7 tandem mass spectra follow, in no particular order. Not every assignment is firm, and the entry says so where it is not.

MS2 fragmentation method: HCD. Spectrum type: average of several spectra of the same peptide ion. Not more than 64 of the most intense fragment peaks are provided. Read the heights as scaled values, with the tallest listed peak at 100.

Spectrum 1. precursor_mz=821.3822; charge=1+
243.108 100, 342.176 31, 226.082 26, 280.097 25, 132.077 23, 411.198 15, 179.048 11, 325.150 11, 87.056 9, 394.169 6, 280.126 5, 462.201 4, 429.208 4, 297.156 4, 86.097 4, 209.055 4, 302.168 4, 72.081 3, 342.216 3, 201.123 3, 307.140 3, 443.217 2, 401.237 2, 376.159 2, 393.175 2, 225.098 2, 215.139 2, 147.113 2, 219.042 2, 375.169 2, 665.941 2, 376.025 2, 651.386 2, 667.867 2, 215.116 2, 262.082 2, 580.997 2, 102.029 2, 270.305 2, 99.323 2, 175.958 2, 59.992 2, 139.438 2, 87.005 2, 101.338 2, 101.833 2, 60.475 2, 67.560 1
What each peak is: 179.048 y1, 280.097 y2, 393.175 y3, 243.108 b2, 342.176 b3, 429.208 b4, 262.082 y2-H2O, 375.169 y3-H2O, 462.201 y4-H2O, 411.198 b4-H2O, 87.056 a1, 215.116 a2, 201.123 internal-SL, 215.139 internal-LT, 302.168 internal-SLT, 401.237 internal-VSLT, 72.081 imm(V), 86.097 imm(L/I)
Top hit: NQVSLTC[Carbamidomethyl]
Estimated confidence: very high, 99%
Calculated monoisotopic mass: 820.3749 Da | Bond coverage: 5 of 6

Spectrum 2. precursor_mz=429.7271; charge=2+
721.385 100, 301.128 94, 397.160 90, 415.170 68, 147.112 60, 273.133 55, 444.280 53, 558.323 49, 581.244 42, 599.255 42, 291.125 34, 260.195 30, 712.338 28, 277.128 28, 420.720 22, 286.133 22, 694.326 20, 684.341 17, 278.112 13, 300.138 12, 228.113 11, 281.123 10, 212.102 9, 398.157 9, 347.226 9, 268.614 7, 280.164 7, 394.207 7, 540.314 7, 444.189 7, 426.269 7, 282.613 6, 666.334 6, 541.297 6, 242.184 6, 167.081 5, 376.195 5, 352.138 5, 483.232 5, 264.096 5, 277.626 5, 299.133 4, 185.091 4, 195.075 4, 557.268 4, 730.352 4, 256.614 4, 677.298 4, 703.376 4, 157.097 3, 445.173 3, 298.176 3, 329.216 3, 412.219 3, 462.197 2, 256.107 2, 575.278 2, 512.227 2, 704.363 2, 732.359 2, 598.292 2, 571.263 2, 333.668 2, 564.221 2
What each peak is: 147.112 y1, 260.195 y2, 347.226 y3, 444.280 y4, 558.323 y5, 721.385 y6, 301.128 b2, 415.170 b3, 512.227 b4, 256.614 b4++, 599.255 b5, 712.338 b6, 242.184 y2-H2O, 329.216 y3-H2O, 426.269 y4-H2O, 540.314 y5-H2O, 541.297 y5-NH3, 703.376 y6-H2O, 704.363 y6-NH3, 397.160 b3-H2O, 581.244 b5-H2O, 291.125 b5-H2O++, 694.326 b6-H2O, 273.133 a2, 571.263 a5, 684.341 a6, 420.720 p-H2O++, 157.097 internal-PS-CO, 167.081 internal-PS-H2O, 185.091 internal-PS, 212.102 internal-NP, 278.112 internal-YN, 280.164 internal-PSL-H2O, 281.123 internal-NPS-H2O, 298.176 internal-PSL, 299.133 internal-NPS, 412.219 internal-NPSL, 462.197 internal-YNPS, 398.157 b3-H2O isotope
Top hit: HYNPSLK
Estimated confidence: very high, 99%
Calculated monoisotopic mass: 857.4396 Da | Bond coverage: 6 of 6

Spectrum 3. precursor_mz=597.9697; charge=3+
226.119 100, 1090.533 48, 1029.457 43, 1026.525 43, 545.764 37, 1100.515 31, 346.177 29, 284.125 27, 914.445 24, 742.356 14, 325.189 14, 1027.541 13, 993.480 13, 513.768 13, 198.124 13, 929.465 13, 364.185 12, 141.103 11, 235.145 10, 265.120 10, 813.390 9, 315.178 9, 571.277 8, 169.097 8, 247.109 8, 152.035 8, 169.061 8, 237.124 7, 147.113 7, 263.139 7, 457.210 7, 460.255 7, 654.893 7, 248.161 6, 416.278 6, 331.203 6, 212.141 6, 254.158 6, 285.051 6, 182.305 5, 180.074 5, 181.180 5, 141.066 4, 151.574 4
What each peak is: 147.113 y1, 248.161 y2, 993.480 y8, 1090.533 y9, 545.764 y9++, 226.119 b2, 325.189 b3, 331.203 y3-CH4SO, 929.465 y8-CH4SO, 1026.525 y9-CH4SO, 513.768 y9-CH4SO++, 571.277 b5-H2O, 198.124 a2, 346.177 internal-VYT-H2O, 364.185 internal-VYT, 1027.541 y9-CH4SO isotope
Top hit: PQVYTLPPSREEM[Oxidation]TK
Estimated confidence: high, 85%
Calculated monoisotopic mass: 1790.8873 Da | Bond coverage: 6 of 14

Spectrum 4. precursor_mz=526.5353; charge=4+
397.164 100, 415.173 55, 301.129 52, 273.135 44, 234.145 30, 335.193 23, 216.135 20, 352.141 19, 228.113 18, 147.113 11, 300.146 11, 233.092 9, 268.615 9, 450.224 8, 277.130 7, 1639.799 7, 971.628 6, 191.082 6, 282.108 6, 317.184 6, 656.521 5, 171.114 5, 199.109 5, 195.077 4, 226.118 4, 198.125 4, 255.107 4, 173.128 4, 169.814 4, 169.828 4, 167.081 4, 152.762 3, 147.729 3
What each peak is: 147.113 y1, 234.145 y2, 335.193 y3, 450.224 y4, 301.129 b2, 415.173 b3, 216.135 y2-H2O, 317.184 y3-H2O, 397.164 b3-H2O, 273.135 a2
Top hit: HYNPSLKDRLTISKDTSK
Estimated confidence: high, 90%
Calculated monoisotopic mass: 2102.1120 Da | Bond coverage: 6 of 17

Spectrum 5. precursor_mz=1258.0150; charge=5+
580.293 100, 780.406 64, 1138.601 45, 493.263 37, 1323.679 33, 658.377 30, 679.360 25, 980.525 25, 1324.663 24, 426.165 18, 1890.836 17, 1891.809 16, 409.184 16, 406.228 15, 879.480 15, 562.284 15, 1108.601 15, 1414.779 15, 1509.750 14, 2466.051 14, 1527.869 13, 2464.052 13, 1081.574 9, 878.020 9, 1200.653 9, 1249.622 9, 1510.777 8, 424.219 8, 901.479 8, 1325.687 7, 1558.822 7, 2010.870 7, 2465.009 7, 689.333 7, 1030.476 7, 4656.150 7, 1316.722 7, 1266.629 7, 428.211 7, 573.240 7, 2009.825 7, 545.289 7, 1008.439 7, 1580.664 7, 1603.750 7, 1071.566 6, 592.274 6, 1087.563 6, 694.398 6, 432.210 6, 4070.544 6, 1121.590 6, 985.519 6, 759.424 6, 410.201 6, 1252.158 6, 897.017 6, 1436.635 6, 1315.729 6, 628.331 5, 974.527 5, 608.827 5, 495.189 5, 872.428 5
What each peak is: 406.228 y4, 493.263 y5, 580.293 y6, 679.360 y7, 780.406 y8, 879.480 y9, 980.525 y10, 1081.574 y11, 1138.601 y12, 1266.629 y13, 1323.679 y14, 1509.750 y15, 658.377 b6, 759.424 b7, 608.827 b11++, 1315.729 b12, 1414.779 b13, 1527.869 b14, 878.020 b16++, 1108.601 b20++, 562.284 y6-H2O, 1249.622 y13-NH3, 1071.566 b10-NH3, 409.184 internal-FNF, 426.165 internal-YFD, 432.210 internal-SKDT, 573.240 internal-FYFD, 1316.722 b12 isotope, 1324.663 y14 isotope, 1325.687 y14 2nd isotope, 1510.777 y15 isotope
Top hit: LTISKDTSKNQVVLKVTNMDPADTATYYC[Carbamidomethyl]ARDMIFNFYFDVWGQGTTVTVSSASTK
Estimated confidence: high, 90%
Calculated monoisotopic mass: 6285.0385 Da | Bond coverage: 20 of 55

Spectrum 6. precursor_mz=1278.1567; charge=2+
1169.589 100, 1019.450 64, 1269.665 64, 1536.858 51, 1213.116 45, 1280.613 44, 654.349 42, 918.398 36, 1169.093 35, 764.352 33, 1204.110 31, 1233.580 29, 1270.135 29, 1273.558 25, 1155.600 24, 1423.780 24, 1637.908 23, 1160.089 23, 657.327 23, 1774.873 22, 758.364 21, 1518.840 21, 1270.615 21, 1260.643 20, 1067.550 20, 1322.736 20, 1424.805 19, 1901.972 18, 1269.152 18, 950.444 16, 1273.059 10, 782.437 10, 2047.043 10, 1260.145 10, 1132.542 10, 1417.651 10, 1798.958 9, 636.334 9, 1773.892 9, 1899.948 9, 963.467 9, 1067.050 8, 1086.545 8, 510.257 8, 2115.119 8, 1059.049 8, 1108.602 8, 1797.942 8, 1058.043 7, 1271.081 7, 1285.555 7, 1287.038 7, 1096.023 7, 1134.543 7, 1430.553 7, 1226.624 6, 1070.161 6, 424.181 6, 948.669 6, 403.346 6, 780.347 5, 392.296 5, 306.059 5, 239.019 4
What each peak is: 510.257 y5, 657.327 y6, 758.364 y7, 918.398 y8, 1019.450 y9, 1132.542 y10, 1233.580 y11, 1773.892 y16, 1901.972 y17, 654.349 b7, 782.437 b8, 1108.602 b11, 1322.736 b13, 1423.780 b14, 1536.858 b15, 1637.908 b16, 1797.942 b17, 1067.050 b20++, 1169.093 b22++, 424.181 b5-H2O, 636.334 b7-H2O, 1518.840 b15-H2O, 1058.043 b20-H2O++, 1086.545 b21-H2O++, 1160.089 b22-H2O++, 1204.110 b23-NH3++, 1269.152 p-H2O++, 1269.665 p-NH3++, 1067.550 b20++ isotope, 1424.805 b14 isotope, 1798.958 b17 isotope
Top hit: ESGPALVKPTQTLTLTC[Carbamidomethyl]TFSGFSL
Estimated confidence: very high, 99%
Calculated monoisotopic mass: 2554.2989 Da | Bond coverage: 12 of 23

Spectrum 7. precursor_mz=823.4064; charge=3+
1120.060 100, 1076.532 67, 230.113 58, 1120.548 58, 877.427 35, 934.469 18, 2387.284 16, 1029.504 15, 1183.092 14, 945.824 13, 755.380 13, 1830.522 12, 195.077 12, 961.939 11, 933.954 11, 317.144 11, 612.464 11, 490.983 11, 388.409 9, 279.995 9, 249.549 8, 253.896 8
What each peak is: 877.427 y17++, 933.954 y18++, 1076.532 y21++, 1120.060 y22++, 230.113 b2, 317.144 b3, 934.469 y18++ isotope, 1120.548 y22++ isotope
Top hit: TQSPSTLSASVGDRVTITC[Carbamidomethyl]SASSR
Estimated confidence: low, 60%